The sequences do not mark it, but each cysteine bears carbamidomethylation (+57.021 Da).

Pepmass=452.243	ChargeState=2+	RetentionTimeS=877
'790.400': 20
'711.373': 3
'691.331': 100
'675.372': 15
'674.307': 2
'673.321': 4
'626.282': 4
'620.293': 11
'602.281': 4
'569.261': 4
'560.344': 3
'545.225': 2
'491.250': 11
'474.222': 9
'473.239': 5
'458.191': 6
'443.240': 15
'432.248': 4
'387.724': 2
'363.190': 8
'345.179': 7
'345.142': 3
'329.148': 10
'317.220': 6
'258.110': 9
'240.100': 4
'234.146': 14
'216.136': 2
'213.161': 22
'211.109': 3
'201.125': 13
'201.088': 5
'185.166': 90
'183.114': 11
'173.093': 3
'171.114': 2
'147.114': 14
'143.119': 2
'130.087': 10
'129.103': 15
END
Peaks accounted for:
147.114 y1 +K
234.146 y2 +S
363.190 y3 +E
491.250 y4 +Q
620.293 y5 +E
691.331 y6 +A
790.400 y7 +V
213.161 b2 +LV
129.103 y1-H2O
130.087 y1-NH3
216.136 y2-H2O
345.179 y3-H2O
473.239 y4-H2O
474.222 y4-NH3
602.281 y5-H2O
673.321 y6-H2O
674.307 y6-NH3
185.166 a2
443.240 p-H2O^2
143.119 int VA-CO
171.114 int VA
173.093 int AE-CO
201.088 int AE
240.100 int EQ-H2O
258.110 int EQ
329.148 int AEQ
345.142 int QES
458.191 int AEQE
Peptide: LVAEQESK, 0.99
Elemental formula: C38H66N10O15
Intensity explained: 85%
Backbone bonds with an ion: 7 of 7
Neutral mass: 902.471 Da

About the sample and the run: Digestion of the proteins employed trypsin. MS/MS on Orbitrap Exploris 480, fragmentation by HCD.